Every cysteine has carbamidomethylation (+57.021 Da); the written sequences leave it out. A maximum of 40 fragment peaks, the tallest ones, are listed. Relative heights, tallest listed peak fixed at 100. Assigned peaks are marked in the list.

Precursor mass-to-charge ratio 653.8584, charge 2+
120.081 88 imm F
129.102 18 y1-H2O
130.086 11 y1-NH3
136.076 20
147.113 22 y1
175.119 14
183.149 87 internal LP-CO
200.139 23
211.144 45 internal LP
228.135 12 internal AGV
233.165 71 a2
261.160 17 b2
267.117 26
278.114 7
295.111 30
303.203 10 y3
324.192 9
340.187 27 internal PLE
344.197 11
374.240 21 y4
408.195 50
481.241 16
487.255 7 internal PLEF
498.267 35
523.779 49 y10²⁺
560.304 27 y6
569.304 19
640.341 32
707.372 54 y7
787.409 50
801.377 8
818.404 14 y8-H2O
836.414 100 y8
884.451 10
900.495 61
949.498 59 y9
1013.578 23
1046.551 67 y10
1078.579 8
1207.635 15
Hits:
- FLPLEFGEAGVK	99%
Modifications: none
Elemental formula: C63H95N13O17
Cleavages seen: 8 of 11
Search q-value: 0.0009
Apparently also in the isolation window: M[Oxidation]FILFAAPPER [z=2] - y1 175.119, b2 295.111, b3 408.195, y4 498.267, y5 569.304, y6 640.341, y7 787.409, y8 900.495, y9 1013.578

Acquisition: Digestion enzyme: trypsin. Note that the data were acquired on Orbitrap Exploris 480 with HCD fragmentation.